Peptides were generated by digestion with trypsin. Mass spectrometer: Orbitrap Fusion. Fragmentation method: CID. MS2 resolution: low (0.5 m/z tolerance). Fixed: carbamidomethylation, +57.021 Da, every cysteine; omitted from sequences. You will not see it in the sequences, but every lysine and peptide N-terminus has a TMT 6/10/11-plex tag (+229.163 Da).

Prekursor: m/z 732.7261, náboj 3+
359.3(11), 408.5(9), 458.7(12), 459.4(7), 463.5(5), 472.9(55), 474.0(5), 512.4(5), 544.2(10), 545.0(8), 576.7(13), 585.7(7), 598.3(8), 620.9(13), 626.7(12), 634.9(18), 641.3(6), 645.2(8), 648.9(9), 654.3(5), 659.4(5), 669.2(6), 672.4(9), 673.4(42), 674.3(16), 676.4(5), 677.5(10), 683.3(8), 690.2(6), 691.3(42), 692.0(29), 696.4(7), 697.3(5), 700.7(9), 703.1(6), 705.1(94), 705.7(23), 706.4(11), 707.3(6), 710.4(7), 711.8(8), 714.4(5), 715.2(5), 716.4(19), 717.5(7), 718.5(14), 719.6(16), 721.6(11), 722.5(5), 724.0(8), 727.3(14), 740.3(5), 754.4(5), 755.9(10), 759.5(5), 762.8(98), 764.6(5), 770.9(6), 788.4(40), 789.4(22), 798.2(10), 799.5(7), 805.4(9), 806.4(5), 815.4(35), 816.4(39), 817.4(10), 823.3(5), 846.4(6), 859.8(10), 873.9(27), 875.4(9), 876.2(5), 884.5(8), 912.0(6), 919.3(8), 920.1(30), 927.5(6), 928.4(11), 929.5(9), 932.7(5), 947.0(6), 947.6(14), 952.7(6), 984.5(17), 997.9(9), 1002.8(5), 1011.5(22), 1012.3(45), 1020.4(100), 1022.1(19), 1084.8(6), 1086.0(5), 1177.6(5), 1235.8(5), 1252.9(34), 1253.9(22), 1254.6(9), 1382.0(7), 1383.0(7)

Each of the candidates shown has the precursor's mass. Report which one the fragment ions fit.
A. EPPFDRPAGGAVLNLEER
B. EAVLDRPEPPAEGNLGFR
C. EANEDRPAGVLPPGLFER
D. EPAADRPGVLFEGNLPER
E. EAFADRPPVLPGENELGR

C. The b and y ions that match come to 9 for A, 4 for B, 25 for C, 11 for D and 9 for E.

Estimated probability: 99%
Peak annotations:
- 762.8: y14^2+
- 705.1: y13^2+
- 472.9: b6^2+
- 673.4: b4
- 691.3: b11^2+
- 788.4: b5 or b13^2+
- 815.4: y7
- 1252.9: y12
- 873.9: b15^2+
- 1011.5: b17^2+
- 1253.9: y12 isotope
- 634.9: b10^2+
- 674.3: b4 isotope
- 718.5: y6
- 928.4: y8
- 359.3: b1
- 544.2: b3
- 408.5: y7^2+
- 1084.8: y10
- 947.0: b16^2+
- 927.5: b6-17